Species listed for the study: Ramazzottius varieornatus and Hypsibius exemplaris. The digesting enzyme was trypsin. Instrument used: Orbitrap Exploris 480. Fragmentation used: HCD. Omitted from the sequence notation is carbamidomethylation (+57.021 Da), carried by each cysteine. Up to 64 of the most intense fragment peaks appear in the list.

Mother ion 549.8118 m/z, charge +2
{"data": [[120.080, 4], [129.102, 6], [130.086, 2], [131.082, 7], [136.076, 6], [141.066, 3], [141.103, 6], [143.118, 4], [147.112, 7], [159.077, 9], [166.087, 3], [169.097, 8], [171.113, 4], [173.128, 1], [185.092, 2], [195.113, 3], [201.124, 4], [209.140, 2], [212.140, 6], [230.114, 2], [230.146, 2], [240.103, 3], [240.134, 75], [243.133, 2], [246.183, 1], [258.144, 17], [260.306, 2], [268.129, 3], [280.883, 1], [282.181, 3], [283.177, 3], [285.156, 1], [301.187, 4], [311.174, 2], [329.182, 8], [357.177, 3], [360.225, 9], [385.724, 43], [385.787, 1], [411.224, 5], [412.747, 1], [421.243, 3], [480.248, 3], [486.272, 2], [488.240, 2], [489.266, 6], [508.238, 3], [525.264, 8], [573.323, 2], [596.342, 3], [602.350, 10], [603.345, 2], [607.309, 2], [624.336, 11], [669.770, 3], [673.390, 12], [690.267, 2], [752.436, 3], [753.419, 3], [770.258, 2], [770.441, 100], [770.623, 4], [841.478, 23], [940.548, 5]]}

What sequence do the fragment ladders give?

The precursor at m/z 549.8118, charge 2+, has a neutral mass of 1097.609 Da.

In the y series, reading runs from the C-terminus and begins at water plus a proton (19.018):
y1 147.112: +128.094 = K
y2 246.183: +99.071 = V
y3 360.225: +114.042 = N
y4 489.266: +129.041 = E
y5 602.350: +113.084 = L/I
y6 673.390: +71.040 = A
y7 770.441: +97.051 = P
y8 841.478: +71.037 = A
y9 940.548: +99.070 = V
The last y ion falls 158.07 short of MH+, which corresponds to perhaps A + S, or G + T (order unknown)

b ladder (N-terminus first), start = proton (1.007):
b2 159.077: +158.070 = perhaps A + S, or G + T (order unknown)
b3 258.144: +99.067 = V
b4 329.182: +71.038 = A

What the steps support is [158.070]VAPALENVK; they leave the rest open. Leu and Ile weigh the same, so both are written L.

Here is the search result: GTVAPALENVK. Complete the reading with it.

- GT: calculated 158.069, observed 158.070
Its calculated mass is 1097.608 Da, and the precursor gives 1097.609.

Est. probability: 99%
Peak annotations:
  129.102 y1-H2O
  130.086 y1-NH3
  131.082 a2
  141.066 b2-H2O
  141.103 internal-AP-CO
  143.118 internal-VA-CO
  147.112 y1
  159.077 b2
  169.097 internal-AP
  171.113 internal-VA
  173.128 internal-TV-CO
  201.124 internal-TV
  230.146 a3
  240.134 b3-H2O
  243.133 internal-LE
  246.183 y2
  258.144 b3
  282.181 internal-PAL
  301.187 a4
  311.174 b4-H2O
  329.182 b4
  357.177 internal-LEN
  360.225 y3
  385.724 y7++
  411.224 internal-PALE
  421.243 y8++
  489.266 y4
  525.264 internal-PALEN
  602.350 y5
  624.336 internal-PALENV
  673.390 y6
  752.436 y7-H2O
  753.419 y7-NH3
  770.441 y7
  841.478 y8
  940.548 y9